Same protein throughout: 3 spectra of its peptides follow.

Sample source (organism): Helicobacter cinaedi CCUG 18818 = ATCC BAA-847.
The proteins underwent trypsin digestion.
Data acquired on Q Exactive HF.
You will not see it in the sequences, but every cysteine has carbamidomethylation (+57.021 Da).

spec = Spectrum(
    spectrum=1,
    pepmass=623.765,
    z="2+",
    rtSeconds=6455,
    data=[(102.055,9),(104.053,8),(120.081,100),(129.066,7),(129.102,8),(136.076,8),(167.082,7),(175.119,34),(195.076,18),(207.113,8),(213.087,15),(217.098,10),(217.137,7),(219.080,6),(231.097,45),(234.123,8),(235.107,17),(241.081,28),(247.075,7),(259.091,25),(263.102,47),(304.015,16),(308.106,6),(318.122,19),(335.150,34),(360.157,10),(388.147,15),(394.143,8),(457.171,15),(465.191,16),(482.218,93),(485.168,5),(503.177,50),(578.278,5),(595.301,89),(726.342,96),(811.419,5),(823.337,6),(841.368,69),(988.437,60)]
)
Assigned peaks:
- 120.081: imm(F)
- 726.342: y5
- 482.218: y3
- 595.301: y4
- 841.368: y6
- 988.437: y7
- 503.177: b4-H2O
- 263.102: internal-FD
- 231.097: a2
- 335.150: y2
- 175.119: y1
- 241.081: b2-H2O
- 259.091: b2
- 318.122: y2-NH3
- 235.107: internal-FD-CO
- 465.191: y3-NH3
- 388.147: b3-H2O
- 360.157: internal-DML
- 102.055: a1
- 104.053: imm(M)
- 394.143: internal-FDM
- 247.075: internal-DM
- 308.106: internal-FC
- 219.080: internal-DM-CO
- 578.278: y4-NH3
Sequences that fit: {"EEFDMLFCR": 0.99}

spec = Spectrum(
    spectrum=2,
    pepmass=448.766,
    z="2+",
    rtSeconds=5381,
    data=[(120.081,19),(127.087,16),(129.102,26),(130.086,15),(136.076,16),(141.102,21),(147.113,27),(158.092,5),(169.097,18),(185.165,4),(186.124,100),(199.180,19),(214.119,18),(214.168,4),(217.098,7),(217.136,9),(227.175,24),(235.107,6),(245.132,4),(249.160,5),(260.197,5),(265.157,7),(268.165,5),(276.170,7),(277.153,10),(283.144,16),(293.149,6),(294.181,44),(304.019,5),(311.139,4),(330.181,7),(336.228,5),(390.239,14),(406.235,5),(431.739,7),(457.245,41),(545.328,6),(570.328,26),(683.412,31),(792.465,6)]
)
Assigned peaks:
- 186.124: a2
- 294.181: y2
- 457.245: y3
- 683.412: y5
- 147.113: y1
- 129.102: y1-H2O
- 570.328: y4
- 227.175: internal-LI
- 199.180: internal-LI-CO
- 120.081: imm(F)
- 214.119: b2
- 283.144: internal-YF-CO
- 136.076: imm(Y)
- 130.086: y1-NH3
- 390.239: internal-LIY
- 277.153: y2-NH3
- 276.170: y2-H2O
- 311.139: internal-YF
Sequences that fit: {"NVLIYFK": 0.99}

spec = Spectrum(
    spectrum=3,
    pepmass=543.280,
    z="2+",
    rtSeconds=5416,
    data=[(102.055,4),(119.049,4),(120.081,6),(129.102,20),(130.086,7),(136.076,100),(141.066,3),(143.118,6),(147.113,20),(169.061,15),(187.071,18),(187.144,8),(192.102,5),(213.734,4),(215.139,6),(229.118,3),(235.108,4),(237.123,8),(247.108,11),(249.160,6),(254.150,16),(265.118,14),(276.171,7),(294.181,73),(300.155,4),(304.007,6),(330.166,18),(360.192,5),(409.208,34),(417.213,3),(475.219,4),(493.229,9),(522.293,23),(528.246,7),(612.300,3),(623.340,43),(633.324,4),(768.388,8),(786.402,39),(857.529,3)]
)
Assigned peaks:
- 136.076: imm(Y)
- 294.181: y2
- 623.340: y5
- 786.402: y6
- 409.208: y3
- 522.293: y4
- 129.102: y1-H2O
- 147.113: y1
- 330.166: internal-TID
- 187.071: b2
- 169.061: b2-H2O
- 265.118: internal-YT
- 247.108: internal-YT-H2O
- 493.229: internal-YTID
- 237.123: internal-YT-CO
- 768.388: y6-H2O
- 187.144: internal-TI-CO
- 130.086: y1-NH3
- 276.171: y2-H2O
- 120.081: imm(F)
- 215.139: internal-TI
- 300.155: b3
- 102.055: a1
- 229.118: internal-ID
Sequences that fit: {"EGIYTIDFK": 0.99}

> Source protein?
protein-glutamate O-methyltransferase (cheR, A0AAI8QHC2).

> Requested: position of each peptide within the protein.
EGIYTIDFK (151-159), EEFDMLFCR (214-222), NVLIYFK (223-229).

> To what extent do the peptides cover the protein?
25 of 278 amino acid residues (9%).